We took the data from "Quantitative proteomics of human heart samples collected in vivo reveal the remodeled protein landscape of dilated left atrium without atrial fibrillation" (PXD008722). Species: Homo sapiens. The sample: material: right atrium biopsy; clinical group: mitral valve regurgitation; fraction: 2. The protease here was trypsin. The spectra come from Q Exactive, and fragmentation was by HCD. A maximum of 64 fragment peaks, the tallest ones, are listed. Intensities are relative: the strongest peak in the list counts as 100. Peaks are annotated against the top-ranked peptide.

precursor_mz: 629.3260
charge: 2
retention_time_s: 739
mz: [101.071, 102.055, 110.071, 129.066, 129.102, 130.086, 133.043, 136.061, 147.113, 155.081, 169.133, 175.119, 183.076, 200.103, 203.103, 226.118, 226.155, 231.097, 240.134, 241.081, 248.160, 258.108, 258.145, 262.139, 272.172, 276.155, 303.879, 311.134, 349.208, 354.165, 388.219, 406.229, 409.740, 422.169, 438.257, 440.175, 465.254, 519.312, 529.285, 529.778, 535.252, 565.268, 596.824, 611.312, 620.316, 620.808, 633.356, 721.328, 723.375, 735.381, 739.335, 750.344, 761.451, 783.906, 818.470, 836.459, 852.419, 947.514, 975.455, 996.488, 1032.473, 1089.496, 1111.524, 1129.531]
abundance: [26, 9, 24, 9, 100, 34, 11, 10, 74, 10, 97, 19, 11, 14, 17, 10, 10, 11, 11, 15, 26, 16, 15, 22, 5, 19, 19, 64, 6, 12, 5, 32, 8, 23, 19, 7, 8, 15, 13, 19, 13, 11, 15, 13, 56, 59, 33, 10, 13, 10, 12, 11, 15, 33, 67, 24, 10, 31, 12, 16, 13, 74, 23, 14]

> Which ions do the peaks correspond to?
147.113	y1 +K
248.160	y2 +T
349.208	y3 +T
406.229	y4 +G
519.312	y5 +I
633.356	y6 +N
761.451	y7 +K
818.470	y8 +G
409.740	y8^2
947.514	y9 +E
183.076	b2 +(pyro)-QA
311.134	b3 +Q
440.175	b4 +E
739.335	b7 +GKN
852.419	b8 +I
129.102	y1-18
130.086	y1-17
388.219	y4-18
465.254	y9-18^2
529.285	y10-18^2
529.778	y10-17^2
422.169	b4-18
721.328	b7-18
155.081	a2
620.316	precursor-18^2
620.808	precursor-17^2
200.103	int AQ
203.103	int TT
258.108	int QE
101.071	imm. Q
102.055	imm. E

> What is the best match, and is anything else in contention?
* (pyro)-QAQEGKNIGTTK [confident]

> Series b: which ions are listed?
b2, b3, b4, b7 and b8.